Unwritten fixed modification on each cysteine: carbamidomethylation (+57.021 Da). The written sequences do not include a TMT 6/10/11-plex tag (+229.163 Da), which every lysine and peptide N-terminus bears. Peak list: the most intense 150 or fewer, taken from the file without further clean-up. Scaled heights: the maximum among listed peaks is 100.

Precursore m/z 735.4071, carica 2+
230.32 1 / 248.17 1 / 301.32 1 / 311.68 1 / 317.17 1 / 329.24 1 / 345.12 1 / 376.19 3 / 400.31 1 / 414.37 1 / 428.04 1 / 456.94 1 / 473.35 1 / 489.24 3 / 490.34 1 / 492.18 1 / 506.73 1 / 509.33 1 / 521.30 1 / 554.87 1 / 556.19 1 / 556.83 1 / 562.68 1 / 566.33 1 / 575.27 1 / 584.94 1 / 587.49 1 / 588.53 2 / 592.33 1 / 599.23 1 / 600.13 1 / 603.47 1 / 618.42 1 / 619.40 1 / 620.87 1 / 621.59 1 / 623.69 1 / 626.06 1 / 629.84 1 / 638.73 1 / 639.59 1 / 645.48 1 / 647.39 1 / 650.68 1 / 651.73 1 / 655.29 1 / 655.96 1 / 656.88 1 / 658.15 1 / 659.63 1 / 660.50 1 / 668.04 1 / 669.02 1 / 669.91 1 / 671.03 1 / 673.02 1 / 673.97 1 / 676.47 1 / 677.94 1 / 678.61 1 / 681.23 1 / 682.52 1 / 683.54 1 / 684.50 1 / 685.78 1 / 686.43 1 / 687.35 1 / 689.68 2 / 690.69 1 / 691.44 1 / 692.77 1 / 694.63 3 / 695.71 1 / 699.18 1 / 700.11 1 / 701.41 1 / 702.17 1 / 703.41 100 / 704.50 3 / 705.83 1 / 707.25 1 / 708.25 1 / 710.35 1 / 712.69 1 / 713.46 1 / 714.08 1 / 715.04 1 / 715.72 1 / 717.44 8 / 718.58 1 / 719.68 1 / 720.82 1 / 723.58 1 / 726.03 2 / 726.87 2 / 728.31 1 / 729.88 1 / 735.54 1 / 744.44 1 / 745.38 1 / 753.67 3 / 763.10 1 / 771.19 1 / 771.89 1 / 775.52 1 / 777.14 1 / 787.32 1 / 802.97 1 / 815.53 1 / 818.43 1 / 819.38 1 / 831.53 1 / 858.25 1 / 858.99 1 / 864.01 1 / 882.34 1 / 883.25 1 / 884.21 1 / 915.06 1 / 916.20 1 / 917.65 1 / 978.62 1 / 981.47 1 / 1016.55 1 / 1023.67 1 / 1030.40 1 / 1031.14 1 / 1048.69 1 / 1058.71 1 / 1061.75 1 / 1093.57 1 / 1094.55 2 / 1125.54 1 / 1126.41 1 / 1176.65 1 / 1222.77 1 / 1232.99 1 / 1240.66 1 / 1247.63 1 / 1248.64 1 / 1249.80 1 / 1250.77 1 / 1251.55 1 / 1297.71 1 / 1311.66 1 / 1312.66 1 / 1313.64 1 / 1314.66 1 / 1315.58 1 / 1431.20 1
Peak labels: -
Interpretation: not identified
Precursor neutral mass: 1468.800 Da

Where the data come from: The sample was taken from Saccharomyces cerevisiae. The sample: run type: fraction series; method: TMT 2-plex, multinotch SPS-MS3, Orbitrap Fusion; fraction: super-fraction 5. Low-resolution MS/MS; allow 0.5 m/z on fragment masses.